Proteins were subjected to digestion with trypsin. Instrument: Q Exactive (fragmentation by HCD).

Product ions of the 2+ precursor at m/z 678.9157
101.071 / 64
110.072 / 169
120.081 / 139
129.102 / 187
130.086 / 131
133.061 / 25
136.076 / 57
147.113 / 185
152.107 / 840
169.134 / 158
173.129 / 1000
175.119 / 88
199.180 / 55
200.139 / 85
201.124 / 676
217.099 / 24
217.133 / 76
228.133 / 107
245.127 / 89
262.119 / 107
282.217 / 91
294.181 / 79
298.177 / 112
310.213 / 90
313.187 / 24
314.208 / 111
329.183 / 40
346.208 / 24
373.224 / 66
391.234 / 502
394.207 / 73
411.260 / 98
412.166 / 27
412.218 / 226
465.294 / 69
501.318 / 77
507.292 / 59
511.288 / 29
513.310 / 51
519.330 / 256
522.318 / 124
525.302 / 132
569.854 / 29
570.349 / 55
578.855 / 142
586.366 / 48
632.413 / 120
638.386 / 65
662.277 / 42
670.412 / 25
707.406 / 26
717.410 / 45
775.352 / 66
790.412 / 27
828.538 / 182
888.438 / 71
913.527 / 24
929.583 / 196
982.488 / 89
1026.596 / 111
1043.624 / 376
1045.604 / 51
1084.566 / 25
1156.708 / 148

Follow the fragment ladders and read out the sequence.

For the precursor at m/z 678.9157 in charge state 2+, the neutral mass is 1355.817 Da.

y ions read from the C-terminal end; the starting point is water plus a proton (19.018):
y1 147.113: +128.095 = K
y2 294.181: +147.068 = F
y3 391.234: +97.053 = P
y4 519.330: +128.096 = K
y5 632.413: +113.083 = L/I
y? 828.538: +196.125 = maybe P + V; order not shown
y? 929.583: +101.045 = T
y? 1043.624: +114.041 = N
y? 1156.708: +113.084 = L/I
From the end of the y ladder to the whole peptide (MH+): 200.12 = maybe L/I + S, or T + V; order not shown

Start at 1.007 (a proton) and follow the b series from the N-terminus:
b2 201.124: +200.117 = maybe L/I + S, or T + V; order not shown
b3 314.208: +113.084 = L/I

These singly charged ions give only part of the sequence: [200.117]LNT[196.125]LKPFK. Leu and Ile weigh the same, so both are written L.

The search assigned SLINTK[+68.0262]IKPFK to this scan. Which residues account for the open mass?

200.117 = SL (calculated 200.116)
196.125 = K[+68.0262] (calculated 196.121)
The peptide's calculated mass is 1355.818 Da.

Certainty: 0.99
Assignments:
mz,ion
120.081,imm F
129.102,y(1)-H2O
130.086,y(1)-NH3
147.113,y(1)
173.129,a(2)
200.139,int(IN-CO)
201.124,b(2)
217.133,int(PF-CO)
228.133,int(IN)
245.127,int(PF)
282.217,int(K[+68.0262]I-CO)
294.181,y(2)
298.177,int(TK[+68.0262])
310.213,int(K[+68.0262]I)
314.208,b(3)
329.183,int(INT)
373.224,y(3)-H2O
391.234,y(3)
394.207,int(NTK[+68.0262]-H2O)
411.260,int(TK[+68.0262]I)
412.218,int(NTK[+68.0262])
465.294,y(7)^2
501.318,y(4)-H2O
511.288,b(5)-H2O
513.310,y(8)-H2O^2
519.330,y(4)
522.318,y(8)^2
525.302,int(INTK[+68.0262])
569.854,y(9)-H2O^2
570.349,y(9)-NH3^2
578.855,y(9)^2
632.413,y(5)
707.406,b(6)-H2O
828.538,y(6)
929.583,y(7)
1026.596,y(8)-NH3
1043.624,y(8)
1156.708,y(9)